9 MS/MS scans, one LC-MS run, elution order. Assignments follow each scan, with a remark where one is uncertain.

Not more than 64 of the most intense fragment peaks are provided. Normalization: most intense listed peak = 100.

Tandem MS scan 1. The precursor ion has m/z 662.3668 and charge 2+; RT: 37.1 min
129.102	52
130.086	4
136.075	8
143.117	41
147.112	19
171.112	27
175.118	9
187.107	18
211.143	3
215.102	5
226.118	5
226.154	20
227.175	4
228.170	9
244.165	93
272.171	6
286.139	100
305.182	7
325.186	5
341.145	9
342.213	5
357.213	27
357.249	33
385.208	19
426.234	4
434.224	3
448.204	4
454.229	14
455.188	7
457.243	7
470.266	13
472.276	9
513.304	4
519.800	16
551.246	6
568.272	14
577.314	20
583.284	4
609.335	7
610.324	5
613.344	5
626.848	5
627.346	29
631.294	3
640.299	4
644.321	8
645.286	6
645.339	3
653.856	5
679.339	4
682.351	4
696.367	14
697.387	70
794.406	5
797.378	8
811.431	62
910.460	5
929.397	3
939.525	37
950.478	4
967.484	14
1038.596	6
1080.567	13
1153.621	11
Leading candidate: AVDVKNPQDLPK (confidence 0.99)
Identified fragments:
129.102 → y1-H2O
130.086 → y1-NH3
143.117 → a2
147.112 → y1
171.112 → b2
187.107 → VD-CO internal
211.143 → LP internal
215.102 → VD internal
226.118 → PQ internal
226.154 → y2-H2O
228.170 → VK internal
244.165 → y2
286.139 → b3
341.145 → PQD internal
342.213 → VKN internal
357.213 → a4
357.249 → y3
385.208 → b4
454.229 → PQDL internal
455.188 → NPQD internal
457.243 → DVKN internal
470.266 → y8++
472.276 → y4
513.304 → b5
519.800 → y9++
577.314 → y10++
609.335 → b6-H2O
610.324 → b6-NH3
626.848 → y11++
627.346 → b6
653.856 → parent-NH3++
697.387 → y6
794.406 → y7-NH3
811.431 → y7
939.525 → y8
967.484 → b9
1038.596 → y9
1080.567 → b10
1153.621 → y10

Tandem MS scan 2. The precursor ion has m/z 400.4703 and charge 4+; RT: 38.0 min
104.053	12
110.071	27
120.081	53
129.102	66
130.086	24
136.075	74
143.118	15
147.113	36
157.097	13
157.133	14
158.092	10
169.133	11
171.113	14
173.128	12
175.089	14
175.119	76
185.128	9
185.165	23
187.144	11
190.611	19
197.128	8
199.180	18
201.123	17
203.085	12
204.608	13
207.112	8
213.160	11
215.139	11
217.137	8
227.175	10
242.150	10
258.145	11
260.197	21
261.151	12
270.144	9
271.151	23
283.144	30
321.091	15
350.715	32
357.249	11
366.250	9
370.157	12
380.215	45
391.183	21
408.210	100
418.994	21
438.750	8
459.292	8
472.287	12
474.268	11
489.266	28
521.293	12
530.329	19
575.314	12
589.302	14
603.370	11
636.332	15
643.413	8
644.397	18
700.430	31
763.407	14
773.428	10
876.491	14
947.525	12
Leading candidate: none found

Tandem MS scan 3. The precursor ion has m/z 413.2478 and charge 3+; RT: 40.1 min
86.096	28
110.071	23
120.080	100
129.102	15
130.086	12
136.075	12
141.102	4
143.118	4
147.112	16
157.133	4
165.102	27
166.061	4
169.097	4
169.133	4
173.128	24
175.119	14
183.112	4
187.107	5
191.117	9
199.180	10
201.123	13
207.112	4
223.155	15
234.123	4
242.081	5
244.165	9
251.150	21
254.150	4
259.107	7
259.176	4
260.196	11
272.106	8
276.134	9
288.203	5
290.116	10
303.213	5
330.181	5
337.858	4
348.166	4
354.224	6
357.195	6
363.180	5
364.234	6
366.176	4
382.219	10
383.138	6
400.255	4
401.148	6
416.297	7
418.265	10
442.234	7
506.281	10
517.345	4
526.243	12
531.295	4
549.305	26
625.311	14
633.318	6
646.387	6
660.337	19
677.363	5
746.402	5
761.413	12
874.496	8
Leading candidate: no confident match

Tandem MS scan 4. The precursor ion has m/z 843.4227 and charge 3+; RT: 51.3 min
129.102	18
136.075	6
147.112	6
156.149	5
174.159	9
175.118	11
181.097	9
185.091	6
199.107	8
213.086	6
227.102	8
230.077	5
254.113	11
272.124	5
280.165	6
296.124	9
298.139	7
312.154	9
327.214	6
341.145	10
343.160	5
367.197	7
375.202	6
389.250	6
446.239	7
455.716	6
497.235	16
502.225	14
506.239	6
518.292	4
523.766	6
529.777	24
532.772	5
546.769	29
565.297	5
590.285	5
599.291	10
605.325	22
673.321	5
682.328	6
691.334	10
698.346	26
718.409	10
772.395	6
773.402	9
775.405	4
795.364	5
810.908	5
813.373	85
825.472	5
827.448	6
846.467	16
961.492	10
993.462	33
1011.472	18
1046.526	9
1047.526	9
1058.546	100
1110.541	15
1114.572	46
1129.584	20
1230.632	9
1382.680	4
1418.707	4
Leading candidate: RDETPVDPTVSTTAPDQISE[+14.0157]TVR (confidence 0.70); RDETPVDPTVSTTAPDQISETVR[+14.0157] (confidence 0.15); none of these (confidence 0.15)
Identified fragments, taking the likeliest candidate:
175.118 → y1
181.097 → TP-H2O internal
185.091 → DP-CO internal
199.107 → TP internal
213.086 → DP internal
312.154 → PVD internal
341.145 → PDQ internal
455.716 → b8++
497.235 → b9-H2O++
502.225 → b4
506.239 → b9++
518.292 → y4
529.777 → y9++
546.769 → b10-H2O++
565.297 → y10++
590.285 → b11-H2O++
599.291 → b11++
605.325 → y5
691.334 → b13-H2O++
698.346 → b6
718.409 → y6
795.364 → b7-H2O
813.373 → b7
846.467 → y7
961.492 → y8
993.462 → b9-H2O
1011.472 → b9
1058.546 → y9
1110.541 → b10
1129.584 → y10
1230.632 → y11
1418.707 → y13

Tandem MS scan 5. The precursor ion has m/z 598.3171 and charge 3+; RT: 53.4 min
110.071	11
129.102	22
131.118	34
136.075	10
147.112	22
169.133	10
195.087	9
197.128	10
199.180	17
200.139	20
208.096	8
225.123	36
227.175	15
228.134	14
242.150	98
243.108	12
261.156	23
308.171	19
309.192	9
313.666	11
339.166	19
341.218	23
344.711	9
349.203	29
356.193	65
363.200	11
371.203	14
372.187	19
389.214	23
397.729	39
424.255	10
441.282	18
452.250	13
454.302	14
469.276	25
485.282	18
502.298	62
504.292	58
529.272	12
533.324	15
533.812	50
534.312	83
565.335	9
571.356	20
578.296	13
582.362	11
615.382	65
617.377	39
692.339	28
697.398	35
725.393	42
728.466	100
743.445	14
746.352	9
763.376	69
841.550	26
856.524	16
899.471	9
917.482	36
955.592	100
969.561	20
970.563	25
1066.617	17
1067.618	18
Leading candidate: HGIPVIADGGIANSGCAIK (confidence 0.99)
Identified fragments:
110.071 → H immonium
129.102 → y1-H2O
147.112 → y1
195.087 → b2
308.171 → b3
309.192 → b6++
344.711 → b7++
504.292 → b5
578.296 → y6
617.377 → b6
692.339 → y7
746.352 → y8-NH3
763.376 → y8
899.471 → b10-H2O
917.482 → b10

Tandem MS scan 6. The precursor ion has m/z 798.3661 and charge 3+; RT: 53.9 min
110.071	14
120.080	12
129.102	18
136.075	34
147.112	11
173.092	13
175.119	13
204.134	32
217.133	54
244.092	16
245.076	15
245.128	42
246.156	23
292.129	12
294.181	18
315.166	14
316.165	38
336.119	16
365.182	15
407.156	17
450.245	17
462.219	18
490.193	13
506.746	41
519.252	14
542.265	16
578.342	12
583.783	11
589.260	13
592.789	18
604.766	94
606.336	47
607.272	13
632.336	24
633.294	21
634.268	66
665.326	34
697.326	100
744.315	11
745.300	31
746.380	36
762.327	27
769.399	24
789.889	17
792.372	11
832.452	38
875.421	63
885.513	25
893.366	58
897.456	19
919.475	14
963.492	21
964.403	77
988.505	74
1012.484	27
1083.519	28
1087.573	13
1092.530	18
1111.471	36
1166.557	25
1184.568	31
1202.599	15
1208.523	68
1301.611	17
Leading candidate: AGALHGVYQDATPFAMQGDEEGK with an M+1 precursor (confidence 0.99)
Identified fragments:
110.071 → H immonium
120.080 → F immonium
129.102 → y1-H2O
136.075 → Y immonium
147.112 → y1
173.092 → AT internal
204.134 → y2
217.133 → PF-CO internal
244.092 → QD internal
245.076 → DE internal
245.128 → PF internal
292.129 → YQ internal
315.166 → y3-H2O
316.165 → PFA internal
407.156 → YQD internal
450.245 → b5
462.219 → y4
506.746 → b10++
542.265 → b11++
578.342 → a7
583.783 → b12-H2O++
592.789 → b12++
604.766 → y11++
606.336 → b7
634.268 → y6
744.315 → y7-H2O
745.300 → y7-NH3
762.327 → y7
769.399 → b8
893.366 → y8
897.456 → b9
964.403 → y9
1012.484 → b10
1083.519 → b11
1111.471 → y10
1166.557 → b12-H2O
1184.568 → b12
1208.523 → y11

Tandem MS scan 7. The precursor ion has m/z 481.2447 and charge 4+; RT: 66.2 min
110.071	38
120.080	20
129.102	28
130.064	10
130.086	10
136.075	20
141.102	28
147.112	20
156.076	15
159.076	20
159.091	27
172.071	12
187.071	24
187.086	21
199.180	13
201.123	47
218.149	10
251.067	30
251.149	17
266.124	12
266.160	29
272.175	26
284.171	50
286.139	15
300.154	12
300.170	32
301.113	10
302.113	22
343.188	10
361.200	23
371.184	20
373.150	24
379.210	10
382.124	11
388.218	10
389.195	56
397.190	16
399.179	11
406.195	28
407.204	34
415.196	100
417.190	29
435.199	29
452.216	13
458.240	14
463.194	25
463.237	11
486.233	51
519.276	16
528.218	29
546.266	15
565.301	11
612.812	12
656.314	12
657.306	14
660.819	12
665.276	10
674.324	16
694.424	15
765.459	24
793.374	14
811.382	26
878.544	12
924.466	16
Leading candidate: none found

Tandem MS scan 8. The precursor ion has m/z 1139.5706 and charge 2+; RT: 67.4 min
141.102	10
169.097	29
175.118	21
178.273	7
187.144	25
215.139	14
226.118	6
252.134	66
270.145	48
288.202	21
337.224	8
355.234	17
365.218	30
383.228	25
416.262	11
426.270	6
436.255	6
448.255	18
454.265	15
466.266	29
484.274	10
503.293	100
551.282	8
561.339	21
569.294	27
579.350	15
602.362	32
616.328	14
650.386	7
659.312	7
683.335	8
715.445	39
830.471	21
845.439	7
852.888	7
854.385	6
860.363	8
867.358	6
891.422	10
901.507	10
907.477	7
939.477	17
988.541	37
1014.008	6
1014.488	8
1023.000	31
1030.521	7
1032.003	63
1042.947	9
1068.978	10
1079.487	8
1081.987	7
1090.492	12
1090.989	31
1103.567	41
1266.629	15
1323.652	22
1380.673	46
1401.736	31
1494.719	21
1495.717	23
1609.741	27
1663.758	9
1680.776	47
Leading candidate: TLPATIADNGGYDSADLVSQLR with an M+1 precursor (confidence 0.99)
Identified fragments:
141.102 → PA-CO internal
169.097 → PA internal
175.118 → y1
187.144 → a2
215.139 → b2
252.134 → PAT-H2O internal
270.145 → PAT internal
288.202 → y2
355.234 → a4
365.218 → b4-H2O
383.228 → b4
416.262 → y3
454.265 → PATIA internal
466.266 → b5-H2O
484.274 → b5
503.293 → y4
569.294 → PATIAD internal
579.350 → b6-H2O
602.362 → y5
650.386 → b7-H2O
715.445 → y6
830.471 → y7
901.507 → y8
988.541 → y9
1023.000 → y20-H2O++
1032.003 → y20++
1103.567 → y10
1266.629 → y11
1323.652 → y12
1380.673 → y13
1494.719 → y14
1495.717 → y14 iso1
1609.741 → y15
1663.758 → y16-NH3
1680.776 → y16

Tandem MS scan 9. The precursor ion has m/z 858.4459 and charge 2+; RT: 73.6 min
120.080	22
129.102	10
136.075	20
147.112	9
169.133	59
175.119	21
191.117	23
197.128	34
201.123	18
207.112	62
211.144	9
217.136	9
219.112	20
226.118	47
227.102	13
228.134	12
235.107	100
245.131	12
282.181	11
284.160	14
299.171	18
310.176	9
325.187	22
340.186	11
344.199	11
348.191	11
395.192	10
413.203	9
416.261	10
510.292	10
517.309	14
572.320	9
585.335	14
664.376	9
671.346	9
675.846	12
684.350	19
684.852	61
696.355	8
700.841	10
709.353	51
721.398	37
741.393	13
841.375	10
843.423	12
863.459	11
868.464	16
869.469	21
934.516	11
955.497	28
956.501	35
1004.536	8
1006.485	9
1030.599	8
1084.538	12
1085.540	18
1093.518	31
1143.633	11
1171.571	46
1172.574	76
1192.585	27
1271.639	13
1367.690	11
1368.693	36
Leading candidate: AYLPVSESFGFTGALR with an M+1 precursor (confidence 0.99)
Identified fragments:
120.080 → F immonium
136.075 → Y immonium
175.119 → y1
207.112 → a2
235.107 → b2
284.160 → PVS internal
348.191 → b3
413.203 → PVSE internal
416.261 → y4
517.309 → y5
664.376 → y6
684.350 → y13++
684.852 → y13++ iso1
721.398 → y7
868.464 → y8
869.469 → y8 iso1
955.497 → y9
956.501 → y9 iso1
1084.538 → y10
1085.540 → y10 iso1
1171.571 → y11
1172.574 → y11 iso1
1367.690 → y13
1368.693 → y13 iso1

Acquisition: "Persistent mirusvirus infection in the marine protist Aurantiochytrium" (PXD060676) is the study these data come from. The study asks whether two mirusvirus-like genomic elements in the marine protist Aurantiochytrium limacinum, an episome (AurliV-1) and a chromosomal integrant (AurliV-2), are expressed and produce virions. Proteomes of cells grown in standard medium and under starvation were compared by label-free DDA and DIA LC-MS/MS to detect and quantify viral proteins. Cell pellets lysed in NP-40/deoxycholate buffer, benzonase-treated, SDS/DTT denatured, alkylated, bead-based (SP3-like) cleanup, trypsin/Lys-C digestion, SPE desalting; nanoLC C18 on Orbitrap Fusion Lumos, DDA or DIA with three gas-phase m/z range injections. Conditions of this sample: organism: Aurantiochytrium limacinum; strain: ATCC MYA-1381. Protease for the digest: trypsin. Peptides were fragmented with HCD and the spectra were recorded on Orbitrap Fusion Lumos.